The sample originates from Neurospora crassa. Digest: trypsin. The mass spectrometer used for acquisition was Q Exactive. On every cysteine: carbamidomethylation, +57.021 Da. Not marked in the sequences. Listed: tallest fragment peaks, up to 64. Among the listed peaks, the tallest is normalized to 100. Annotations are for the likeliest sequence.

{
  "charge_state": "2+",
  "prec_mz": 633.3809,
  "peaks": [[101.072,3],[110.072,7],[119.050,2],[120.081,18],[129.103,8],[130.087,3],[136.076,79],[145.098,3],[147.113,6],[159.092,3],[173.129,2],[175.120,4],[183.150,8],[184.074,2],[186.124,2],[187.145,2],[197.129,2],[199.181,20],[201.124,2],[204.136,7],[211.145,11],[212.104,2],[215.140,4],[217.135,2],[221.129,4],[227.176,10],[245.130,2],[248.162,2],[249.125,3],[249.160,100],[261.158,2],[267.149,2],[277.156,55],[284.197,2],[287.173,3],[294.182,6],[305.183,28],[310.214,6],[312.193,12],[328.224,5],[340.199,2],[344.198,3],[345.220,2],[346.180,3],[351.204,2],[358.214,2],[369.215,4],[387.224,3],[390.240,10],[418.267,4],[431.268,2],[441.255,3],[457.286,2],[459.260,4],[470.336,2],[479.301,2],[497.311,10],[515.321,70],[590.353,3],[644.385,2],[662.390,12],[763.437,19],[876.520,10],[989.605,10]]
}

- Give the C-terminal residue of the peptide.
  K, that is, lysine.

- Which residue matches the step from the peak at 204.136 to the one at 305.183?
  Spacing 101.047 -> threonine (T), residue mass 101.048.

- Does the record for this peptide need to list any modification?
  No reportable modification.

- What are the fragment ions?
  m/z 147.11: y1 +K
m/z 204.14: y2 +G
m/z 305.18: y3 +T
m/z 418.27: y4 +L
m/z 515.32: y5 +P
m/z 662.39: y6 +F
m/z 763.44: y7 +T
m/z 876.52: y8 +I
m/z 989.61: y9 +L
m/z 277.16: b2 +YI
m/z 390.24: b3 +L
m/z 129.10: y1-H2O
m/z 130.09: y1-NH3
m/z 186.12: y2-H2O
m/z 287.17: y3-H2O
m/z 497.31: y5-H2O
m/z 644.39: y6-H2O
m/z 249.16: a2
m/z 183.15: internal-PL-CO
m/z 187.15: internal-IT-CO
m/z 197.13: internal-IT-H2O
m/z 199.18: internal-IL-CO
m/z 211.15: internal-PL
m/z 215.14: internal-IT
m/z 217.14: internal-FP-CO
m/z 221.13: internal-TF-CO
m/z 227.18: internal-IL
m/z 245.13: internal-FP
m/z 249.13: internal-TF
m/z 294.18: internal-PLT-H2O
m/z 310.21: internal-LIT-H2O
m/z 312.19: internal-PLT
m/z 328.22: internal-LIT
m/z 346.18: internal-TFP
m/z 358.21: internal-FPL
m/z 369.22: internal-PLTG
m/z 459.26: internal-ITFP
m/z 120.08: Imm-F
m/z 136.08: Imm-Y

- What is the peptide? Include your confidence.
  YILITFPLTGK
Assignment confidence: 0.99
Not ruled out: none found

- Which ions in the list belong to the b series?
  b2 and b3.

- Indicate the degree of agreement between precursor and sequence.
  The mass error is +3.3 ppm, as the calculated m/z is 633.3788.

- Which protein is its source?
  Uncharacterized protein (NCU06915, Q7S3D8), residues 69 to 79.